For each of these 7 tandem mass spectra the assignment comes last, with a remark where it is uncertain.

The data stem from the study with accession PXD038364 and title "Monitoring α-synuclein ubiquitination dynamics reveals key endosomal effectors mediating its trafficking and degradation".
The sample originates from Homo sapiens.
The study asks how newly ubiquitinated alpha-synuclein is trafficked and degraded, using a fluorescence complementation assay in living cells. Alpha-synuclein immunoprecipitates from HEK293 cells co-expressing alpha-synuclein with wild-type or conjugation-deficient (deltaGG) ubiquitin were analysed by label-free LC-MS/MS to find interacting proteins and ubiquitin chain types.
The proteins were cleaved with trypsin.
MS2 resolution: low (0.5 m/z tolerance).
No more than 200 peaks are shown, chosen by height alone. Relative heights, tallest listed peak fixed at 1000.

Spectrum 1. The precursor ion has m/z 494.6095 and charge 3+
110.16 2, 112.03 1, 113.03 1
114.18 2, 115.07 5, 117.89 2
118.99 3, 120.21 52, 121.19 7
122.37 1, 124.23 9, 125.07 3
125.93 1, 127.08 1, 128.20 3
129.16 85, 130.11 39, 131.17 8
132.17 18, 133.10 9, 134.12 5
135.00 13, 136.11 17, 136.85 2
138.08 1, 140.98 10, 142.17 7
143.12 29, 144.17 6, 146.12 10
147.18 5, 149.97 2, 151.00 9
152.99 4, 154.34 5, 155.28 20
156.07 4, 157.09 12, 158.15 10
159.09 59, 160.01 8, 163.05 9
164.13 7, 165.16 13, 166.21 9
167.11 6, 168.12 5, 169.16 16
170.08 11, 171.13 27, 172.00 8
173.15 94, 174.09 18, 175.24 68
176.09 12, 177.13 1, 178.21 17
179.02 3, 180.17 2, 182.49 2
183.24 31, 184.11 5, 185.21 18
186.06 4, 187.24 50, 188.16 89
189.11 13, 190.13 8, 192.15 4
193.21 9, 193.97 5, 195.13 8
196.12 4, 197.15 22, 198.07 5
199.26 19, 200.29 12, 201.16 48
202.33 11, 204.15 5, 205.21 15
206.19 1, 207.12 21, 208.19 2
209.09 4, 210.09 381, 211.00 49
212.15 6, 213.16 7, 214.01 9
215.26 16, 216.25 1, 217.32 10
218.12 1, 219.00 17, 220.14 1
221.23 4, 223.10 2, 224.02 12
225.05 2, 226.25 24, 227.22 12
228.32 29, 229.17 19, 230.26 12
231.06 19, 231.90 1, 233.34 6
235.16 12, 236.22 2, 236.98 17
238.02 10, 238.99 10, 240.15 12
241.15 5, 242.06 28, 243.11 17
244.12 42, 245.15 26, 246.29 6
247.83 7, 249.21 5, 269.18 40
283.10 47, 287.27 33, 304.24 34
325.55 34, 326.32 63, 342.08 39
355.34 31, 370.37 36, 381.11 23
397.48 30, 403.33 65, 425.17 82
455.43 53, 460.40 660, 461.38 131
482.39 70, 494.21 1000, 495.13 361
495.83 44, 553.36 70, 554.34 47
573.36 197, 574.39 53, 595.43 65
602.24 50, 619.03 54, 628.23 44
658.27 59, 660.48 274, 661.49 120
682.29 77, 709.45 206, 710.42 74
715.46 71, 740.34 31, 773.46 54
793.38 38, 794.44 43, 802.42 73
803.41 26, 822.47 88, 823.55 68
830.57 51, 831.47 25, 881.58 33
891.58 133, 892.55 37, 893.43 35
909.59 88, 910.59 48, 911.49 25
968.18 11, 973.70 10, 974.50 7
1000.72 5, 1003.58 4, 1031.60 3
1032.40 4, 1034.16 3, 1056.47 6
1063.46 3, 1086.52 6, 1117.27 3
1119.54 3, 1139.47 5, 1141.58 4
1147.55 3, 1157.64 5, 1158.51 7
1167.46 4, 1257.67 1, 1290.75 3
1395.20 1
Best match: KVPC[+125.0477]VGLSIGVER 0.90
Annotation: y1 (175.24) | y2 (304.24) | y3 (403.33) | y4 (460.40) | y5 (573.36) | y6 (660.48) | y7 (773.46) | y8 (830.57) | b2 (228.32) | b4 (553.36) | b6 (709.45) | b6(2+) (355.34) | b7 (822.47) | b8 (909.59) | b8(2+) (455.43) | y11-H2O(2+) (619.03) | b8-H2O (891.58) | y4+i (461.38) | y5+i (574.39) | y6+i (661.49) | b6+i (710.42) | y8+i (831.47) | b8+i (910.59)

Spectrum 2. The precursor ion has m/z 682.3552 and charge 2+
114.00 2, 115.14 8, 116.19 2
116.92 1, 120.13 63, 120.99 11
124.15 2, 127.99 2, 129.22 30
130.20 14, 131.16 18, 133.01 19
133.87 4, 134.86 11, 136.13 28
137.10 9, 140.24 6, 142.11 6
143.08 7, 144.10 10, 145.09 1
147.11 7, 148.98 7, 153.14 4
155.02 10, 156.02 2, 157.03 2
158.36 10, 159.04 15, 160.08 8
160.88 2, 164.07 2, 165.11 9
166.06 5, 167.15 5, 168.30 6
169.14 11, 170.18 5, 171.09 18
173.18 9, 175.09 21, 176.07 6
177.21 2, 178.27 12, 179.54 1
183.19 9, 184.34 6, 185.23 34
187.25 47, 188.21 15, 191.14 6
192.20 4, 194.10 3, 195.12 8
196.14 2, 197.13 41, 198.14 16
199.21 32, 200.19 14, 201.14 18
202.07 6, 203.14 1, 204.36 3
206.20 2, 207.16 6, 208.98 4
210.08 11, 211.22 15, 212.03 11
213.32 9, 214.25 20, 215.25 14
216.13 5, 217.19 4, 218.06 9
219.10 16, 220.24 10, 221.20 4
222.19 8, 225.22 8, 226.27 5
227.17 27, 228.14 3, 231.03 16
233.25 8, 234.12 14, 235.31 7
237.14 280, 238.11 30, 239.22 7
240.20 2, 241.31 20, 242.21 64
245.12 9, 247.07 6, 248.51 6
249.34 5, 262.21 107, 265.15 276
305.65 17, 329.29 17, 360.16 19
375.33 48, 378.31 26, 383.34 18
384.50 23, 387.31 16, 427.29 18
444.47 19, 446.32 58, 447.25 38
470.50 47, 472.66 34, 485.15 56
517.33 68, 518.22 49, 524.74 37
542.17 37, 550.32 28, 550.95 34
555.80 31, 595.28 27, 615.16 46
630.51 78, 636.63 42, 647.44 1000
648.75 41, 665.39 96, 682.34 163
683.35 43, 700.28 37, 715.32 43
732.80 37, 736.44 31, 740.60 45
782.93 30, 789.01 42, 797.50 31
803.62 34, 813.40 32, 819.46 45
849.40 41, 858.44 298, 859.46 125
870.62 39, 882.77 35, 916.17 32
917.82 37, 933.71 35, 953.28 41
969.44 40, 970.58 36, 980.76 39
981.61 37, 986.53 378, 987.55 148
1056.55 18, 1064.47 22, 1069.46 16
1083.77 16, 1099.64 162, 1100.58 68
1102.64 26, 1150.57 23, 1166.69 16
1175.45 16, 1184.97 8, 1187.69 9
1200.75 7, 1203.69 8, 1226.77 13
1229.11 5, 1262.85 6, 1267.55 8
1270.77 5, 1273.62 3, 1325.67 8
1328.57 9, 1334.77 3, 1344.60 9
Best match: TYIQC[+125.0477]IAAISR 0.90
Annotation: y1 (175.09) | y2 (262.21) | y3 (375.33) | y4 (446.32) | y5 (517.33) | y6 (630.51) | y7 (858.44) | y8 (986.53) | y9 (1099.64) | y9(2+) (550.32) | b2 (265.15) | b3 (378.31) | b9 (1102.64) | y8-NH3 (969.44) | a2 (237.14) | a6 (819.46) | imm(Y) (136.13) | y7+i (859.46) | y8+i (987.55) | y9+i (1100.58)

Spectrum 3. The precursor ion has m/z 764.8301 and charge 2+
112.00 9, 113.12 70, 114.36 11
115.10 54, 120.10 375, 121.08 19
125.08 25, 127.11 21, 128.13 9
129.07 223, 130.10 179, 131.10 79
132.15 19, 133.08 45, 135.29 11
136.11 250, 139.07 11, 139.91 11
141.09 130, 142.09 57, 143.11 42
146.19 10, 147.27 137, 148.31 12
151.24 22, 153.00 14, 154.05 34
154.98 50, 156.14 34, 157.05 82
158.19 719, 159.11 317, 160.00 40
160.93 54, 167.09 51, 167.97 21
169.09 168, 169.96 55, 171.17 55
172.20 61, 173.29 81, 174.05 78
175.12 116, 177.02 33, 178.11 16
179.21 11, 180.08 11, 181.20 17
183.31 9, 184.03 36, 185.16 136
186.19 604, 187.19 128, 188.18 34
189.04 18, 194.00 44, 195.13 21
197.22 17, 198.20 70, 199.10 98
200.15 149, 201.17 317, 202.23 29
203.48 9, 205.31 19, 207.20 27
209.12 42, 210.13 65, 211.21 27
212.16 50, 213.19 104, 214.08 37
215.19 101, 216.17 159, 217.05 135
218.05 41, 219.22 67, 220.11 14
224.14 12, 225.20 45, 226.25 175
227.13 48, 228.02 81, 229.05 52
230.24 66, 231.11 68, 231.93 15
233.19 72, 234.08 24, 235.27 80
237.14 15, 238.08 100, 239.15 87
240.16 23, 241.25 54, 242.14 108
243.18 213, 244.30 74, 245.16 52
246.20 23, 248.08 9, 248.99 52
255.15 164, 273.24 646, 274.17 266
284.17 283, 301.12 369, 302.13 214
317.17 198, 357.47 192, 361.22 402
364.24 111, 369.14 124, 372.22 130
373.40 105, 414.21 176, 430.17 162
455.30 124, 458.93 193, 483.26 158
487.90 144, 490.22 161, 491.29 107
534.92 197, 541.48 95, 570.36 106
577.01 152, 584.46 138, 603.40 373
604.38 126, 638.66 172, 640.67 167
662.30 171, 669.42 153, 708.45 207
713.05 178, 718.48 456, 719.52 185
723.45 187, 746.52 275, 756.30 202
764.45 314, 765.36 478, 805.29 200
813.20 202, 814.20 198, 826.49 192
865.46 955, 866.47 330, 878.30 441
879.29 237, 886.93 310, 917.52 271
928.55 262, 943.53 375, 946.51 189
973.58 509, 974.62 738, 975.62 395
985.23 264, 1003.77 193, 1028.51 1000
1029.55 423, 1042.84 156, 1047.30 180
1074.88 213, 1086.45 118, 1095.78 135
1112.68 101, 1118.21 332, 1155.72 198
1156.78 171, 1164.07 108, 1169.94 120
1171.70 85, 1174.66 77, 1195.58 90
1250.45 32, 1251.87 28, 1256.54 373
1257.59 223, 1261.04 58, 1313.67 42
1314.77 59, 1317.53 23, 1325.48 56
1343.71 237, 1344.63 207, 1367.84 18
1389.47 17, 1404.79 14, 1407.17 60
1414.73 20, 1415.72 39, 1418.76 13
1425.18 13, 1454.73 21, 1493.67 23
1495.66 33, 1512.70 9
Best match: NASC[+125.0477]YFDIEWR 0.90
Annotation: y1 (175.12) | y2 (361.22) | y3 (490.22) | y4 (603.40) | y5 (718.48) | y6 (865.46) | y7 (1028.51) | y8 (1256.54) | y9 (1343.71) | y10 (1414.73) | b2 (186.19) | b3 (273.24) | b2-NH3 (169.09) | b3-H2O (255.15) | b4-H2O (483.26) | a2 (158.19) | imm(F) (120.10) | imm(Y) (136.11) | imm(W) (159.11) | y4+i (604.38) | y5+i (719.52) | y6+i (866.47) | y7+i (1029.55) | y8+i (1257.59) | y9+i (1344.63)

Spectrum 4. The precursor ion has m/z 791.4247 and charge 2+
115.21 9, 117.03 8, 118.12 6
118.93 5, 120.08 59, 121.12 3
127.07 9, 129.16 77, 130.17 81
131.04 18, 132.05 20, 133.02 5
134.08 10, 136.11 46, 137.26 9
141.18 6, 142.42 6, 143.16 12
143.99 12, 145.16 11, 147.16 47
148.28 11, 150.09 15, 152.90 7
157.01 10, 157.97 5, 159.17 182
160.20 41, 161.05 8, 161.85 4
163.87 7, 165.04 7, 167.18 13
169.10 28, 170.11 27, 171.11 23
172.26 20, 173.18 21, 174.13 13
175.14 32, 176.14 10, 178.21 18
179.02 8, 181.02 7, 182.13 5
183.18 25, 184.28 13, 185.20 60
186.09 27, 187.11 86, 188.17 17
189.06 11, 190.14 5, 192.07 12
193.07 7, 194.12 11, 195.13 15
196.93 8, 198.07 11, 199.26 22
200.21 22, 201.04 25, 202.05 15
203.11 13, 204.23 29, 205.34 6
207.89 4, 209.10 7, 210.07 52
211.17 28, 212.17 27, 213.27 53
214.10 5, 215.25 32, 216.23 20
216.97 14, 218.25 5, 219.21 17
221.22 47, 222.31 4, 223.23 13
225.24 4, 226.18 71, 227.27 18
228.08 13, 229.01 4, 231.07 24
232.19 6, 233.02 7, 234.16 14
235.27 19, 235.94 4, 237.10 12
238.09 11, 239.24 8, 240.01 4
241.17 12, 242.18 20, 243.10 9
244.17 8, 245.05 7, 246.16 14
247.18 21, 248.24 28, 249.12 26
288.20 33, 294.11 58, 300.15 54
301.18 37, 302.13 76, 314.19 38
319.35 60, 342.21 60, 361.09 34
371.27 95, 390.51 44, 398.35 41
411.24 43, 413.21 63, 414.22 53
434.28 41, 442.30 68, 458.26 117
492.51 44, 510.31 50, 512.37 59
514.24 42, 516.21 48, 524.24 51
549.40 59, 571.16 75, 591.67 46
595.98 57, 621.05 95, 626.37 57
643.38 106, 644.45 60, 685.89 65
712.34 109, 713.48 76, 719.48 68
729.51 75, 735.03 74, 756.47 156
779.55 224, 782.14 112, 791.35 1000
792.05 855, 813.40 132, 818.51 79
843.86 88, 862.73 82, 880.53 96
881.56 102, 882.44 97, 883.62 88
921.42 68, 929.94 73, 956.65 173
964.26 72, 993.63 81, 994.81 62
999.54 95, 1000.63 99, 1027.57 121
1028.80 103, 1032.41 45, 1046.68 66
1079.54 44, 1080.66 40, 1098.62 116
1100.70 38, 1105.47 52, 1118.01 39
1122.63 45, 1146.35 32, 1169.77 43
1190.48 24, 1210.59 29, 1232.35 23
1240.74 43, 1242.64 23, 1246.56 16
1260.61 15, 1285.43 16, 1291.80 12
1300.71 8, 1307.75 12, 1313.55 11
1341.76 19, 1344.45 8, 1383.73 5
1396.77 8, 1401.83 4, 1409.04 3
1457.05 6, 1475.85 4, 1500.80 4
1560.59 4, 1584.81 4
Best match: LC[+125.0477]AAAASILGKPADR 0.90
Annotation: y1 (175.14) | y3 (361.09) | y4 (458.26) | y6 (643.38) | y7 (756.47) | y9 (956.65) | y10 (1027.57) | y11 (1098.62) | y12 (1169.77) | y13 (1240.74) | y13(2+) (621.05) | y14(2+) (735.03) | b2 (342.21) | b3 (413.21) | b6 (626.37) | a2 (314.19)

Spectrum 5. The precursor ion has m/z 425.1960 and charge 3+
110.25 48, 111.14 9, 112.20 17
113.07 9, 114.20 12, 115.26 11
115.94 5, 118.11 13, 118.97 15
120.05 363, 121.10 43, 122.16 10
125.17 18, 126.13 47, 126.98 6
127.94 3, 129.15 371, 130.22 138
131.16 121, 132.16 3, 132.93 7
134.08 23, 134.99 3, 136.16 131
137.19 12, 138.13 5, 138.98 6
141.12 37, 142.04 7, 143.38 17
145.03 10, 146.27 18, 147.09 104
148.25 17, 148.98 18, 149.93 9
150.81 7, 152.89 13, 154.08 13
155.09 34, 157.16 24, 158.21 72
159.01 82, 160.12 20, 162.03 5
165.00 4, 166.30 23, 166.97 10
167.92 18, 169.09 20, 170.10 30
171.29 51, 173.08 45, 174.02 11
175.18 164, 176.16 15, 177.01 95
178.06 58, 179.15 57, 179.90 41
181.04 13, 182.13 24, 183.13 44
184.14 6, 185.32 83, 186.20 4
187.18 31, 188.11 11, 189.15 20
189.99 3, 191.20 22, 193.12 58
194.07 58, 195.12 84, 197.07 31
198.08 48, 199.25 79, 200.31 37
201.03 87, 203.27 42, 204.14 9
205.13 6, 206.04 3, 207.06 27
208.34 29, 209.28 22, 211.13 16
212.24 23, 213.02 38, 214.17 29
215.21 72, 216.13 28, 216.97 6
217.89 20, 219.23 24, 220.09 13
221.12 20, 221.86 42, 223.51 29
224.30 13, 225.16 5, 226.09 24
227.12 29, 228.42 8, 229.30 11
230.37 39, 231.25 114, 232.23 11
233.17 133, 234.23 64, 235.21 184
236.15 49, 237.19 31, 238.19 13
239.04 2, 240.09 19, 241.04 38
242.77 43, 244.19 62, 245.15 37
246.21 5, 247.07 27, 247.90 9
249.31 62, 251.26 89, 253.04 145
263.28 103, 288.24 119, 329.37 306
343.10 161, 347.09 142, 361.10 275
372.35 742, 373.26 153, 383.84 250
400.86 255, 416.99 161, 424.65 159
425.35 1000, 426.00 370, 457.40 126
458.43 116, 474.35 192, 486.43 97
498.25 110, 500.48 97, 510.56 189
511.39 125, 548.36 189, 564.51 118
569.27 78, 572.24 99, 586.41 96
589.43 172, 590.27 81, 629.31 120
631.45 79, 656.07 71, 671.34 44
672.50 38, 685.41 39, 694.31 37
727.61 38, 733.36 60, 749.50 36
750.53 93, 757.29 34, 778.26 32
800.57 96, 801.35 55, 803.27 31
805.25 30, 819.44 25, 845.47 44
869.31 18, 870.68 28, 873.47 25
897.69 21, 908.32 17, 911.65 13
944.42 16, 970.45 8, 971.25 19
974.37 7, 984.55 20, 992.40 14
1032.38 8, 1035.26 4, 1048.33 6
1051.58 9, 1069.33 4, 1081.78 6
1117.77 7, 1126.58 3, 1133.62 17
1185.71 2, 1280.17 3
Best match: RYC[+125.0477]HDLGER 0.90
Annotation: y1 (175.18) | y3 (361.10) | y4 (474.35) | y5 (589.43) | b3 (548.36) | b4 (685.41) | b5 (800.57) | b5(2+) (400.86) | b6(2+) (457.40) | y1-NH3 (158.21) | a1 (129.15) | b4(2+) or y3-H2O (343.10) | imm(H) (110.25) | imm(Y) (136.16) | y5+i (590.27)

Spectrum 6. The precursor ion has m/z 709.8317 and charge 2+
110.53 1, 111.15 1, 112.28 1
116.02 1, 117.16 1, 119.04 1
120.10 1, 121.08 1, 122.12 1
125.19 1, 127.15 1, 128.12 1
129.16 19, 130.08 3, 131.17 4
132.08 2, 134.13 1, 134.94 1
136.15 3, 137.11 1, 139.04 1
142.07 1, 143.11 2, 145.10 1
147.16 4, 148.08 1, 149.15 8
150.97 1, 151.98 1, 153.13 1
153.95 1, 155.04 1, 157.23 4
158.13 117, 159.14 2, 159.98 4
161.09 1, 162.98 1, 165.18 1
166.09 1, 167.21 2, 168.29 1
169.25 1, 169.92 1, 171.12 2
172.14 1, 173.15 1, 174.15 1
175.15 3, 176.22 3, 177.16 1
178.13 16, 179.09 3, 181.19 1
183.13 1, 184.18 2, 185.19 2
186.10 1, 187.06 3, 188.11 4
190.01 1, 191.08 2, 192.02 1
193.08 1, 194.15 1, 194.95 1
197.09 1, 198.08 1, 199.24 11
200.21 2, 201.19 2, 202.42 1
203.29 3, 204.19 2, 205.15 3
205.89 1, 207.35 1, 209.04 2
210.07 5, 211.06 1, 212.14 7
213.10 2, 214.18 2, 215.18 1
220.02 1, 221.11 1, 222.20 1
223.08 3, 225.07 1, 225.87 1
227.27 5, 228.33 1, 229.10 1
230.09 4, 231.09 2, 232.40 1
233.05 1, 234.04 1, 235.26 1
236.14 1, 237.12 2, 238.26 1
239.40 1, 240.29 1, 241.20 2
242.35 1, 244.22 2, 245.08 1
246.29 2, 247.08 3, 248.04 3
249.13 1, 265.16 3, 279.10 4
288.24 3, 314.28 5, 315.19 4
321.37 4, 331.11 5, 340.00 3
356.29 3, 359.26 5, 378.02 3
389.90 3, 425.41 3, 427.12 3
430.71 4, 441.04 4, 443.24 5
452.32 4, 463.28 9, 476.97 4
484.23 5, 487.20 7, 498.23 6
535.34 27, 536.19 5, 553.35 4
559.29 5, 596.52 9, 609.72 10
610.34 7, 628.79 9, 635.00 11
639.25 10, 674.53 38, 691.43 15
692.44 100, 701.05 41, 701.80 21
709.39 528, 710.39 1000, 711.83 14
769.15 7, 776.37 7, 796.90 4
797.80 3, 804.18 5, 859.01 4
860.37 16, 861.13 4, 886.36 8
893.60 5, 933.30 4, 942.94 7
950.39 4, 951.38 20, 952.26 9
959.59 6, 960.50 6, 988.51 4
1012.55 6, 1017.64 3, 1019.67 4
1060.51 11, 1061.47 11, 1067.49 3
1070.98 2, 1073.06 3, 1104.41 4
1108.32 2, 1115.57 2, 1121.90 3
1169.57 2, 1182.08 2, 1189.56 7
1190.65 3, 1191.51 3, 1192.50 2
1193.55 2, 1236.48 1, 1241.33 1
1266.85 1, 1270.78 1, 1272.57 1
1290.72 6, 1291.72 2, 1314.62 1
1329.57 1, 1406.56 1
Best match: KTETVQEAC[+125.0477]ER 0.90
Annotation: y1 (175.15) | y6 (860.37) | y8 (1060.51) | y9 (1189.56) | b2 (230.09) | b3 (359.26) | b5 (559.29) | y1-NH3 (158.13) | b2-H2O (212.14) | b4-NH3 (443.24) | a3 (331.11) | p-H2O(2+) (701.05) | y9+i (1190.65)

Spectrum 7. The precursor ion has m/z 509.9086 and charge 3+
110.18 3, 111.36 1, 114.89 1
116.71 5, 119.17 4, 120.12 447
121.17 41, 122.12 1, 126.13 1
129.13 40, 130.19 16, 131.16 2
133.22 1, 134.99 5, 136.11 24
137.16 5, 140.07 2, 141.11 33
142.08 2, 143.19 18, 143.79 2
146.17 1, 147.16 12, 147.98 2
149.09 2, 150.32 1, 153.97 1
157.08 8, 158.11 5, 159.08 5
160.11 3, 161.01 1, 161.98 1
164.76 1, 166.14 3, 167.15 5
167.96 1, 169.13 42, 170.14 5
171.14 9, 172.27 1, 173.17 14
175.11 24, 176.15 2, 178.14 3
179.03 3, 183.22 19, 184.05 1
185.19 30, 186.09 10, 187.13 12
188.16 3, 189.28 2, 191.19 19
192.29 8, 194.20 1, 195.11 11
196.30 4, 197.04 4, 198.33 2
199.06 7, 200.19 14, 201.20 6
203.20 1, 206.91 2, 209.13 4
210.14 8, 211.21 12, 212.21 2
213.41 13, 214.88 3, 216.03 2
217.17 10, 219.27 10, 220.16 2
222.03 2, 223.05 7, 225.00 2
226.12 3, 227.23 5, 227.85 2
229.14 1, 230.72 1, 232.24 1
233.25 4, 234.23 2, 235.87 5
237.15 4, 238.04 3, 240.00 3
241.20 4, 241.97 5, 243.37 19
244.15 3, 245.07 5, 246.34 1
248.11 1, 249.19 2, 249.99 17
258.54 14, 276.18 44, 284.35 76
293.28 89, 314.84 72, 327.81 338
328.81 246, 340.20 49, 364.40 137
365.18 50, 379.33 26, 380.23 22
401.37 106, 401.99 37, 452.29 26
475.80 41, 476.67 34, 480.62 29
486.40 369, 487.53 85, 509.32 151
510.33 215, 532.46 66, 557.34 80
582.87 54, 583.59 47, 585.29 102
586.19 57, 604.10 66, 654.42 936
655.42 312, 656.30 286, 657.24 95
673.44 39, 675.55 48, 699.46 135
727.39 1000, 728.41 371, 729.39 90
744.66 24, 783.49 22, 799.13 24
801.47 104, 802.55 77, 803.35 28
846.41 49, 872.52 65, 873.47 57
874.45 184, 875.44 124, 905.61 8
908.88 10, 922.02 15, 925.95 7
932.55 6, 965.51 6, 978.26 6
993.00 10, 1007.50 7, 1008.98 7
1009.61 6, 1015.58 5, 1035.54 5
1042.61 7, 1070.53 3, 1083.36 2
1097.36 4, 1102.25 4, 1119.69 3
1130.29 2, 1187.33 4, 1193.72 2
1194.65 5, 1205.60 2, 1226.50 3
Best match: MAC[+125.0477]EVAAGLAAMHK 0.80
Annotation: y2 (284.35) | y4 (486.40) | y7 (727.39) | y7(2+) (364.40) | b7 (801.47) | b7(2+) (401.37) | y1-H2O (129.13) | y12-H2O(2+) (654.42) | b2-H2O (185.19) | b7-H2O (783.49) | a2 (175.11) | y5 or b11(2+) (557.34) | y4+i (487.53) | y7+i (728.41)